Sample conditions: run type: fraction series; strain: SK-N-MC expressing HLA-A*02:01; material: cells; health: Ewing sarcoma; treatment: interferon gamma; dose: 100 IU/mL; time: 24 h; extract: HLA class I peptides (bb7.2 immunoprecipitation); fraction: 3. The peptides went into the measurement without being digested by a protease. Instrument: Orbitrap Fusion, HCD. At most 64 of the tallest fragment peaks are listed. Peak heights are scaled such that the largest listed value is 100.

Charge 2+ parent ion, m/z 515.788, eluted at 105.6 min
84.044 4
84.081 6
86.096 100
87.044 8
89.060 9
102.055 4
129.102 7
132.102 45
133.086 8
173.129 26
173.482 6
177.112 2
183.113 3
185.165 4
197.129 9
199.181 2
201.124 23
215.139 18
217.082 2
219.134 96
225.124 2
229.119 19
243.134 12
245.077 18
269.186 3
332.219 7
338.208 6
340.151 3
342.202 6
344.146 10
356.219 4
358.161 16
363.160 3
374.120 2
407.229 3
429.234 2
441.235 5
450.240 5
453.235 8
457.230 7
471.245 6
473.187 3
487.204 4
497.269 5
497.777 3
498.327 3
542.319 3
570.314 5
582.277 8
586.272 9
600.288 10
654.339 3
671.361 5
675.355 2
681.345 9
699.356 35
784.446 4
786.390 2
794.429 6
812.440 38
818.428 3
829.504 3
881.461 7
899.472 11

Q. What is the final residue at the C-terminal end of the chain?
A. L/I = leucine or isoleucine.

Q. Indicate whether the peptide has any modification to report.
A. No, none to report.

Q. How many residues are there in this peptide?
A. Number of residues: 9.

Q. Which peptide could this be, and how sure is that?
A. EILDEVISL - 0.99

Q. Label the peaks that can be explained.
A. 84.04 [E-H2O immonium]; 86.10 [L/I immonium]; 102.06 [a1]; 132.10 [y1]; 201.12 [y2-H2O]; 215.14 [a2]; 217.08 [int(DE-CO)]; 219.13 [y2]; 225.12 [b2-H2O]; 229.12 [int(LD)]; 243.13 [b2]; 245.08 [int(DE)]; 332.22 [y3]; 338.21 [b3-H2O]; 340.15 [int(LDE-H2O)]; 342.20 [int(ILD)]; 344.15 [int(DEV)]; 356.22 [b3]; 358.16 [int(LDE)]; 429.23 [int(EVIS)]; 453.24 [b4-H2O]; 457.23 [int(LDEV)]; 471.25 [b4]; 542.32 [y5-H2O]; 582.28 [b5-H2O]; 600.29 [b5]; 671.36 [a6]; 675.36 [y6]; 681.35 [b6-H2O]; 699.36 [b6]; 784.45 [a7]; 794.43 [b7-H2O]; 812.44 [b7]; 881.46 [b8-H2O]; 899.47 [b8]

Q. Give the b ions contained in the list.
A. b2, b3, b4, b5, b6, b7 and b8.

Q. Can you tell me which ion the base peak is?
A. At m/z 86.096 the ion is L/I immonium, which denotes the immonium ion of leucine or isoleucine.

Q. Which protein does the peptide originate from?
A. Dynamin-like GTPase OPA1, mitochondrial (OPA1, O60313), residues 600 to 608.

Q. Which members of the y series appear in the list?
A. y1, y2, y3 and y6.